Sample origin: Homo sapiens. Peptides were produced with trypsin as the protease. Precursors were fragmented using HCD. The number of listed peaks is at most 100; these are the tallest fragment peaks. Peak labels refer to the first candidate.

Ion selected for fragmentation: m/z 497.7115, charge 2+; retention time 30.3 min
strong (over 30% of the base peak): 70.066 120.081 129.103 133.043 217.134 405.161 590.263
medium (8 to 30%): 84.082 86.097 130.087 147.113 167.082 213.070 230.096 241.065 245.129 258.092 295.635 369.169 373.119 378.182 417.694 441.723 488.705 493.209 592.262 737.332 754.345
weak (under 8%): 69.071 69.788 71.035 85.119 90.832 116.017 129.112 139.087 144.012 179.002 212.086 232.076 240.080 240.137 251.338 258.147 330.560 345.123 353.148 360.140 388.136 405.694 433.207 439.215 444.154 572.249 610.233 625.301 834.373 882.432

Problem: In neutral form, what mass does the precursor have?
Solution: 993.408 Da [(m/z − 1.00728) × 2].

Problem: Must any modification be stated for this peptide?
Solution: Yes, list carbamidomethylation on C1 and carbamidomethylation on C6.

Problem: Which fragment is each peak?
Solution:
y1 +K	147.11
y3 +C[Carbamidomethyl]A	378.18
y4 +D	493.21
y5 +P	590.26
y5^2	295.64
y6 +F	737.33
y6^2	369.17
y7^2 +P	417.69
b2 +C[Carbamidomethyl]P	258.09
b3 +F	405.16
y1-H2O	129.10
y1-NH3	130.09
y5-H2O	572.25
b2-H2O	240.08
a1	133.04
a2	230.10
precursor-H2O^2	488.71
PF-CO internal	217.13
C[Carbamidomethyl]A internal	232.08
PF internal	245.13
PDC[Carbamidomethyl] internal	373.12
PDC[Carbamidomethyl]A internal	444.15
immonium P	70.07
immonium K-NH3	84.08
immonium F	120.08

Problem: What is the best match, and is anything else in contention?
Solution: C[Carbamidomethyl]PFPDC[Carbamidomethyl]AK (0.99)

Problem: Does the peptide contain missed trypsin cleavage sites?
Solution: The peptide contains none.

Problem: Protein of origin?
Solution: Krueppel-like factor 16 (KLF16, Q9BXK1), residues 129 to 136.

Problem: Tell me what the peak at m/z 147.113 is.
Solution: Peak at m/z 147.113, assigned y1: the last residue (K), charge 1+.